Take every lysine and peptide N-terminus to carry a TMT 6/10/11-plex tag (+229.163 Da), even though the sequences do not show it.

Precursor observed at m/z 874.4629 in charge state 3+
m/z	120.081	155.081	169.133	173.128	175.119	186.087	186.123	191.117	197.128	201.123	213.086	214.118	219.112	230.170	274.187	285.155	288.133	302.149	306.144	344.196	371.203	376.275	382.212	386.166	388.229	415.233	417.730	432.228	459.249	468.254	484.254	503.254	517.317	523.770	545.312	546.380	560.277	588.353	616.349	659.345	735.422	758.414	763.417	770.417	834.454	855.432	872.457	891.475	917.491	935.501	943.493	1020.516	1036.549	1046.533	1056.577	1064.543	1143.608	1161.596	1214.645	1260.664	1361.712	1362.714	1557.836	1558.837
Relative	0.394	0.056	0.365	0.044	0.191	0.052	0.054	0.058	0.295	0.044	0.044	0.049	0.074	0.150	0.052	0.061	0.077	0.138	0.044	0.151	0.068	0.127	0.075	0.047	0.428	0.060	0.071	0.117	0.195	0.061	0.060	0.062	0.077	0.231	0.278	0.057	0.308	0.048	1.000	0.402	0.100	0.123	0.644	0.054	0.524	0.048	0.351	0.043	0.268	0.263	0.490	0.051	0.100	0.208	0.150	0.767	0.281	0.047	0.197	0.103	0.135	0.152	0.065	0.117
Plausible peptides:
#1 DSLAFATEPVFASLANVVGDNVR, probability 0.99
Modified residues: only the fixed ones | Theoretical neutral mass: 2620.3700 Da | Mass error: -1.2 ppm | Source protein: LD39455p (Dmel\CG1951, Q9VAR0) | Location: 112-134 | Stretches of unproven order: D1-S2
Labelled peaks: y1 at 175.12, y2 at 274.19, y3 at 388.23, y4 at 503.25, y5 at 560.28, y6 at 659.35, y7 at 758.41, y8 at 872.46, y9 at 943.49, y10 at 1056.58, y11 at 1143.61, y12 at 1214.65, y13 at 1361.71, y15 at 1557.84, b2 at 432.23, b3 at 545.31, b4 at 616.35, b5 at 763.42, b6 at 834.45, b7 at 935.50, b8 at 1064.54, b9 at 1161.60, b10 at 1260.66, y3-NH3 at 371.20, y8-NH3 at 855.43, y15-H2O++ at 770.42, b7-H2O at 917.49, b8-H2O at 1046.53, a3 at 517.32, a4 at 588.35, a5 at 735.42, a8 at 1036.55, int PV-CO at 169.13, int SL-CO at 173.13, int AN at 186.09, int NV-CO at 186.12, int AF-CO at 191.12, int PV at 197.13, int SL at 201.12, int NV at 214.12, int AF at 219.11, int ANV at 285.16, int FAS-H2O at 288.13, int FAS at 306.14, int PVF at 344.20, int VGDN at 386.17, int PVFA at 415.23, Imm-F at 120.08, cleaved tag at 230.17, y13 M+1 at 1362.71, y15 M+1 at 1558.84

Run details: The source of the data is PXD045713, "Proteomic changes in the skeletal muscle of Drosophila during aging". This one is from Drosophila melanogaster. The peptides come from proteins digested with trypsin. The measurements used Orbitrap Fusion as the mass spectrometer and HCD for fragmentation.